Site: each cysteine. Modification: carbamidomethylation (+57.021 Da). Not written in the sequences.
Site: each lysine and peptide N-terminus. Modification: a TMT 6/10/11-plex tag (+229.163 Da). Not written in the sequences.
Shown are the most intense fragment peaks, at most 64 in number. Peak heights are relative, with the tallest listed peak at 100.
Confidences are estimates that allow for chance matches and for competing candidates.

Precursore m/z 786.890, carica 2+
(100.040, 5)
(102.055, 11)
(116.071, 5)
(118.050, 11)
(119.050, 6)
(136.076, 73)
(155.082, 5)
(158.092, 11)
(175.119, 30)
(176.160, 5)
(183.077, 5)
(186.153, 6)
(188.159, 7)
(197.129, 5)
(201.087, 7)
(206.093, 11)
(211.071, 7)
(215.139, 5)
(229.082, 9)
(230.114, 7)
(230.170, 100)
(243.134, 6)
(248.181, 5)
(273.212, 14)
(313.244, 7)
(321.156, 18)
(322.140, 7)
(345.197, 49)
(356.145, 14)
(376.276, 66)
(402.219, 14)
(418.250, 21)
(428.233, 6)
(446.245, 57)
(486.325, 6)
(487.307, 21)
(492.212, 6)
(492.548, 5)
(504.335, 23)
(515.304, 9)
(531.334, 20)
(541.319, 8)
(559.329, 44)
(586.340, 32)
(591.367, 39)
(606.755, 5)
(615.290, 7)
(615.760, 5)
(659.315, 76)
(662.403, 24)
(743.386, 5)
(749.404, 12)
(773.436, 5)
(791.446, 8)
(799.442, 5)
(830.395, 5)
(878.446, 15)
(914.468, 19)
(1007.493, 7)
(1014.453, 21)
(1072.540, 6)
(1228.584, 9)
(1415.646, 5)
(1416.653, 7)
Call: DTLPE(+14.02)DTGYYR
ID confidence: strong, 85%
Alternative assignments: anything else (very weak, 15%)
Matched intensity: 56%
Bonds covered: 7 of 10
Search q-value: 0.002
Protein: Titin (Ttn, A2ASS6)
Species: Mus musculus
Observed mass: 1571.765 Da
Residues the ladder does not order: P4-E5, T7-G8
Interpreted peaks: Y immonium (136.076) | y1-NH3 (158.092) | y1 (175.119) | internal TL-H2O (197.129) | internal TL (215.139) | intact tag (230.170) | y2-NH3 (321.156) | internal TGY (322.140) | b1 (345.197) | internal PE(+14.02)D (356.145) | a2 (418.250) | b2-H2O (428.233) | b2 (446.245) | a3 (531.334) | b3-H2O (541.319) | b3 (559.329) | y5 (659.315) | b5 (799.442) | b6 (914.468) | y8 (1014.453) | b8 (1072.540) | y10 (1228.584)

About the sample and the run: Taxonomy: Mus musculus. Sample details: strain: C57BL/6 background; material: tibialis anterior muscle; health: mixed: healthy and Duchenne muscular dystrophy models; time: 80 weeks of age; multiplexed genotypes: wild type, mdx, mdx52 (3 mice each); fraction: IEF fraction 19. Protein digestion was performed with trypsin. Mass spectrometer: Q Exactive. Fragmentation method: HCD.